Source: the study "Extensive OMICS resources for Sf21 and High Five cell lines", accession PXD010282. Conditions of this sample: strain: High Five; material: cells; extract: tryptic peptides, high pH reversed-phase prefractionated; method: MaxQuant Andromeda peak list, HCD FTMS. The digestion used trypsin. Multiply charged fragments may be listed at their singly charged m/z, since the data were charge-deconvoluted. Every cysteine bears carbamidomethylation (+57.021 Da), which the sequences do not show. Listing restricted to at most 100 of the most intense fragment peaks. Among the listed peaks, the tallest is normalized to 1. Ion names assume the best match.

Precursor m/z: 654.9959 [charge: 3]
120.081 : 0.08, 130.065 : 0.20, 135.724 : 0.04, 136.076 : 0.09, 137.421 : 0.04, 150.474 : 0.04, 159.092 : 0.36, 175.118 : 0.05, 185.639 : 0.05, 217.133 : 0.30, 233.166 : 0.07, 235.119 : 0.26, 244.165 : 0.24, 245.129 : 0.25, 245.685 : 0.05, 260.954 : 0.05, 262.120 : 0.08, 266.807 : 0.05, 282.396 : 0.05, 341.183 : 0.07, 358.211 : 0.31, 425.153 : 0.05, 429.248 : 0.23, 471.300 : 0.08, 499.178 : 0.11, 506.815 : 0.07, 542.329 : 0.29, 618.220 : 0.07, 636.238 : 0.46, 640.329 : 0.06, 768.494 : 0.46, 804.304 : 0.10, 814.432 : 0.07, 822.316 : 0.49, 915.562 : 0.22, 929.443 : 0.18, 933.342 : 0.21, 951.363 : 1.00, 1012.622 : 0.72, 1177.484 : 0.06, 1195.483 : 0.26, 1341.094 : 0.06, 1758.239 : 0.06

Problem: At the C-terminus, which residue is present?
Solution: Lysine [K].

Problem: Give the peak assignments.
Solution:
244.165,y2 +PK
358.211,y3 +N
429.248,y4 +A
542.329,y5 +L
768.494,y7 +II
915.562,y8 +F
1012.622,y9 +P
506.815,y9 2+
235.119,b2 +HP
636.238,b6
822.316,b7 +W
951.363,b8 +E
1195.483,b10 +PF
341.183,y3-NH3
618.220,b6-H2O
804.304,b7-H2O
933.342,b8-H2O
1177.484,b10-H2O
217.133,internal-PF-CO
245.129,internal-PF
471.300,internal-PFII
499.178,internal-PGDND
120.081,immonium F
159.092,immonium W

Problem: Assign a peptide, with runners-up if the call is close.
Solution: HPGDNDWEPFIILANPK (prob. 99%)

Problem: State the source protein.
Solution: Diacylglycerol kinase (LOC113491976, A0A7E5V9Q3, Trichoplusia ni), residues 191 to 207.

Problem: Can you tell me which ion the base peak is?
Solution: m/z: 951.363 | Ion: b8 | Description: the first 8 residues (HPGDNDWE), charge 1+

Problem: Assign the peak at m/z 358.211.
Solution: At m/z 358.211: y3, corresponding to the last 3 residues (NPK), charge 1+.

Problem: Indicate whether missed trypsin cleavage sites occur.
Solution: None.